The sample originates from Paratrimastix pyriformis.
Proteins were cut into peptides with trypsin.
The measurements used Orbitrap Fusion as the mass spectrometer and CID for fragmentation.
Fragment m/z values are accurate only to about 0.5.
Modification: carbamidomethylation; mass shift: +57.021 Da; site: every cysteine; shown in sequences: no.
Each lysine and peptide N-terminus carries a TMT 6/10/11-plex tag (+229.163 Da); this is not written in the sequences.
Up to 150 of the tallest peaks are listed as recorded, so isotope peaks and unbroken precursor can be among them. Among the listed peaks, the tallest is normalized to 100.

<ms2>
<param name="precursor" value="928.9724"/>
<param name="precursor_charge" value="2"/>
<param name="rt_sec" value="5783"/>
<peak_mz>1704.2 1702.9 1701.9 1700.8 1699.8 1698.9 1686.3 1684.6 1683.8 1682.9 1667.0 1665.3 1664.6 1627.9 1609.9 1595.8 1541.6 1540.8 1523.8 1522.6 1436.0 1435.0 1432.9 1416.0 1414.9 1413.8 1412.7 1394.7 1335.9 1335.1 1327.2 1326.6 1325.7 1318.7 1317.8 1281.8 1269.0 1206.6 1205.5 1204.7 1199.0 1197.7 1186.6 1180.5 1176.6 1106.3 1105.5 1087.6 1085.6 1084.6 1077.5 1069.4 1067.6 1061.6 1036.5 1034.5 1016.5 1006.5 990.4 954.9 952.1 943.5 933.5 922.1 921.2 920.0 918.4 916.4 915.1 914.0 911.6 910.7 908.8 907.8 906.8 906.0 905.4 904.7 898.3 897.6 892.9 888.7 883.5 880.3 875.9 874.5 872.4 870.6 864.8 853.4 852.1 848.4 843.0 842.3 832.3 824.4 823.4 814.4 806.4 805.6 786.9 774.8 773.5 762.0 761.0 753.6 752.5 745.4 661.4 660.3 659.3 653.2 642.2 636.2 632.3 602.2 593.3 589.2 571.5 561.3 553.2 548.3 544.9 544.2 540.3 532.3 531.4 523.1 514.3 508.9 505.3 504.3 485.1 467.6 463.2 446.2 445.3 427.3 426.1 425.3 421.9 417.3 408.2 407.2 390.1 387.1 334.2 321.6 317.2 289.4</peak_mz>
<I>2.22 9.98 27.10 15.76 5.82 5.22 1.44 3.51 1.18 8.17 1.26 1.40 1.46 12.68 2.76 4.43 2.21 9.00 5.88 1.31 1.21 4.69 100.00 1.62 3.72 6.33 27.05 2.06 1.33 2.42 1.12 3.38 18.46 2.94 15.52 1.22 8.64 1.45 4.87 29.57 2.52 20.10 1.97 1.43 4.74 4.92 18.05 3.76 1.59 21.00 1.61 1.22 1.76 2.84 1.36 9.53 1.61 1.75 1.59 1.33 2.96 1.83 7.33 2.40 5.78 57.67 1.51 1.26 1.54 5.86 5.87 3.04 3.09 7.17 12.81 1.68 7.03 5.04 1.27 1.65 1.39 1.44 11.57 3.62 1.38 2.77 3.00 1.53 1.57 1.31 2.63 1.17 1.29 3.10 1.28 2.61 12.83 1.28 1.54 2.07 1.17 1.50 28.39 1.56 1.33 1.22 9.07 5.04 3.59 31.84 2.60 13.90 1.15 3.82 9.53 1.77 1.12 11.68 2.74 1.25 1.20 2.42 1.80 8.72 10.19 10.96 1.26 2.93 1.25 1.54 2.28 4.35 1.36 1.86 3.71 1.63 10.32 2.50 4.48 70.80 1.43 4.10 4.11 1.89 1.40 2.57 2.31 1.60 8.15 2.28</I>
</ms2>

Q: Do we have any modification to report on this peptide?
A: No, none.

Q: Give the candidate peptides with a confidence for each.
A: SQSGALCTAVLDYSR
Confidence: confident

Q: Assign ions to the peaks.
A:
* 425.3 = y3
* 540.3 = y4
* 653.2 = y5
* 752.5 = y6
* 823.4 = y7
* 1084.6 = y9
* 1197.7 = y10
* 1325.7 = y12
* 1412.7 = y13
* 1540.8 = y14
* 317.2 = b1
* 445.3 = b2
* 532.3 = b3
* 589.2 = b4
* 660.3 = b5
* 773.5 = b6
* 933.5 = b7
* 1034.5 = b8
* 1105.5 = b9
* 1204.7 = b10
* 1317.8 = b11
* 1432.9 = b12
* 1595.8 = b13
* 1682.9 = b14
* 408.2 = y3-NH3
* 1394.7 = y13-H2O
* 1523.8 = y14-NH3
* 571.5 = b4-H2O
* 1087.6 = b9-H2O
* 289.4 = a1
* 417.3 = a2
* 504.3 = a3
* 632.3 = a5
* 745.4 = a6
* 1176.6 = a10
* 920.0 = precursor-H2O(2+)
* 426.1 = y3+i
* 446.2 = b2+i
* 661.4 = b5+i
* 753.6 = y6+i
* 824.4 = y7+i
* 1085.6 = y9+i
* 1106.3 = b9+i
* 1205.5 = b10+i
* 1318.7 = b11+i
* 1326.6 = y12+i
* 1413.8 = y13+i
* 1683.8 = b14+i